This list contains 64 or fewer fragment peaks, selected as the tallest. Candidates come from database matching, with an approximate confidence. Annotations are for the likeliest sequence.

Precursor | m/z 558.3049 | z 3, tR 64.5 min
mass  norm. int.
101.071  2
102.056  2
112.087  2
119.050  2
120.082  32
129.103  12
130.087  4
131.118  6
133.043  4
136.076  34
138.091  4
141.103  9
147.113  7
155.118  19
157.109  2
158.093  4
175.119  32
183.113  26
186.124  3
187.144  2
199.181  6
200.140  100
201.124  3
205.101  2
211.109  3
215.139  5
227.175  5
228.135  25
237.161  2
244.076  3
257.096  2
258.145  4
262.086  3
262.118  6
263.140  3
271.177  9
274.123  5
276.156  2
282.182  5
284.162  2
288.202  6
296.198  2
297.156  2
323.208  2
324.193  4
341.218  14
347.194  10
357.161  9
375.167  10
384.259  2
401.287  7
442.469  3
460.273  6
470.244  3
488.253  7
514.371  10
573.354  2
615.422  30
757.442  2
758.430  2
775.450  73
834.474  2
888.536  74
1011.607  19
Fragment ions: 147.113 y1, 276.156 y2, 347.194 y3, 460.273 y4, 573.354 y5, 834.474 y7, 186.124 b2, 129.103 y1-H2O, 130.087 y1-NH3, 258.145 y2-H2O, 297.156 b3-H2O, 102.056 imm E, 120.082 imm F, 136.076 imm Y
Match: GKEVYYVFNLLAEK (prob. 75%); else GKEVYYVFNILAEK (prob. 25%)
Leucine and isoleucine cannot be told apart here.
Looks chimeric with: NLLC[+57.0215]TLILR (2+), giving 175.119 y1, 228.135 b2, 288.202 y2, 341.218 b3, 401.287 y3, 514.371 y4, 615.422 y5, 775.450 y6, 888.536 y7

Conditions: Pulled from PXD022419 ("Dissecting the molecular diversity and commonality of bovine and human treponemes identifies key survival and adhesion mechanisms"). Conditions of this sample: material: cell pellet. Digest: trypsin. MS instrument: Q Exactive.